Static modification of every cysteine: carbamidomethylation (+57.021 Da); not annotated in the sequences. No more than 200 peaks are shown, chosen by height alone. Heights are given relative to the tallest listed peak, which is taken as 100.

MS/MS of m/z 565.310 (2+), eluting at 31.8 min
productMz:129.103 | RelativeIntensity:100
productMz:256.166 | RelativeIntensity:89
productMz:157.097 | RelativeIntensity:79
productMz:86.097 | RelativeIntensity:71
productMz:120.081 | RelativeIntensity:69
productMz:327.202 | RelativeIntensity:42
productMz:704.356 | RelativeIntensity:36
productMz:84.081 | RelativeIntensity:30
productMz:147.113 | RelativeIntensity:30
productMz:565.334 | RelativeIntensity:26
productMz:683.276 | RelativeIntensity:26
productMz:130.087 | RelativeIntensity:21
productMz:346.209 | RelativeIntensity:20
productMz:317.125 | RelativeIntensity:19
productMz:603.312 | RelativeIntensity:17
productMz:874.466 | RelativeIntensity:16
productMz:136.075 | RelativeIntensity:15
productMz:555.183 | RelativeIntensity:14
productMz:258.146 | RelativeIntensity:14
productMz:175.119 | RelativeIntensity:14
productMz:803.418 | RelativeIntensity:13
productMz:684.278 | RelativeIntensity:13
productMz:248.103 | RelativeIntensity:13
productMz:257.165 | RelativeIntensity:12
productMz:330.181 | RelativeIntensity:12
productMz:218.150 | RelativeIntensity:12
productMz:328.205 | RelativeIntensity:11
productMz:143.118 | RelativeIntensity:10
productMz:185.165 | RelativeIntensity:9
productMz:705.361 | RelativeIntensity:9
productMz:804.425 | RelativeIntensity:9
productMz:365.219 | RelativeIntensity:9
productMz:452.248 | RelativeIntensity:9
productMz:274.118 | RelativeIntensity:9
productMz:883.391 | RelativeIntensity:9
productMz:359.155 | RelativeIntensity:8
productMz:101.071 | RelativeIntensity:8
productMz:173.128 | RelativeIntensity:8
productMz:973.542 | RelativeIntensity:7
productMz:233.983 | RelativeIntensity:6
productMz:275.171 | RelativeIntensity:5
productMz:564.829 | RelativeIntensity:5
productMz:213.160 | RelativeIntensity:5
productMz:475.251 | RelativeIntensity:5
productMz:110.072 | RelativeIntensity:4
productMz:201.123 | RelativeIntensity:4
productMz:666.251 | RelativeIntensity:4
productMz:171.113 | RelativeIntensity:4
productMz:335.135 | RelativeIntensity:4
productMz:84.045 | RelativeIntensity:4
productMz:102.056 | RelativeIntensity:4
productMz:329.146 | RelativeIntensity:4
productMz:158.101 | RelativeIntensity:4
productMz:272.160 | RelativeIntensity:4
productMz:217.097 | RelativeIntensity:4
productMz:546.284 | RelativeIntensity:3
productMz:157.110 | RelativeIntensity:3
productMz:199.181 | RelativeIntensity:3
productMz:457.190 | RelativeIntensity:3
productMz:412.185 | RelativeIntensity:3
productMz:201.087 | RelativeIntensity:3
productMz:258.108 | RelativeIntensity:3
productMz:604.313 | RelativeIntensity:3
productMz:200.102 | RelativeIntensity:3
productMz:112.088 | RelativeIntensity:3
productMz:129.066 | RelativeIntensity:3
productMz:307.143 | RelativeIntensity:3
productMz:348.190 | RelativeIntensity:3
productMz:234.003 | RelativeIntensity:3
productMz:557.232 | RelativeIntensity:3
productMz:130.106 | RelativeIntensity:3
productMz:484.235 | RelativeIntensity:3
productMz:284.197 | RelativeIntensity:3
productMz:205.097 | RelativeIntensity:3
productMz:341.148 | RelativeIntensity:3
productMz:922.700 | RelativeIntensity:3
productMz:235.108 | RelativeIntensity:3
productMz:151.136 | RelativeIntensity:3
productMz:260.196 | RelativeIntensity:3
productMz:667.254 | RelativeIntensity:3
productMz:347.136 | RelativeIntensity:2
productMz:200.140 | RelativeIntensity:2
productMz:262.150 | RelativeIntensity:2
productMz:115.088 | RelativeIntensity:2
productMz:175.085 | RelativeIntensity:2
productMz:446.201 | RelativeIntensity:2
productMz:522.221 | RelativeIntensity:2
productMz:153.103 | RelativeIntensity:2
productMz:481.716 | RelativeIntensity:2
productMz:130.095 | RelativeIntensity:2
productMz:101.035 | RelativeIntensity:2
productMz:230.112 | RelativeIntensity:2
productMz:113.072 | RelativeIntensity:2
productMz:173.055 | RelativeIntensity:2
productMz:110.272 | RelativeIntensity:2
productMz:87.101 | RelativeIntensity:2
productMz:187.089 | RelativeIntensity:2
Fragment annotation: 147.113 is y1, 275.171 is y2, 346.209 is y3, 475.251 is y4, 546.284 is y5, 603.312 is y6, 704.356 is y7, 803.418 is y8, 874.466 is y9, 973.542 is y10, 157.097 is b1, 256.166 is b2, 327.202 is b3, 130.087 is y1-NH3, 258.146 is y2-NH3, 129.103 is a1, 129.066 is GA internal, 143.118 is VA-CO internal, 171.113 is VA internal, 173.128 is VT-CO internal, 200.102 is AQ internal, 201.087 is AE internal, 201.123 is VT internal, 230.112 is TGA internal, 258.108 is GAE internal, 272.160 is AVT internal, 329.146 is EAQ internal, 359.155 is TGAE internal, 84.045 is imm E-H2O, 84.081 is imm K-NH3, 86.097 is imm L/I, 101.071 is imm Q, 102.056 is imm E, 87.101 is imm L/I iso1, 130.106 is a1 iso1, 158.101 is b1 iso1, 328.205 is b3 iso1, 604.313 is y6 iso1, 705.361 is y7 iso1, 804.425 is y8 iso1
ID: (carb)-IVAVTGAEAQK (high)
Mods: carbamylation on the N-terminus
Formula: C48H84N14O17
Organism: Homo sapiens
Precursor neutral mass: 1128.605 Da

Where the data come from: Organism: Homo sapiens. Conditions of this sample: material: lung tissue; clinical group: lung squamous cell carcinoma tumor; method: label-free LC-MS/MS, Q Exactive, basic reversed-phase fractionation; fraction: bRPLC fraction 07. Proteolysis: trypsin. Fragmentation method: HCD.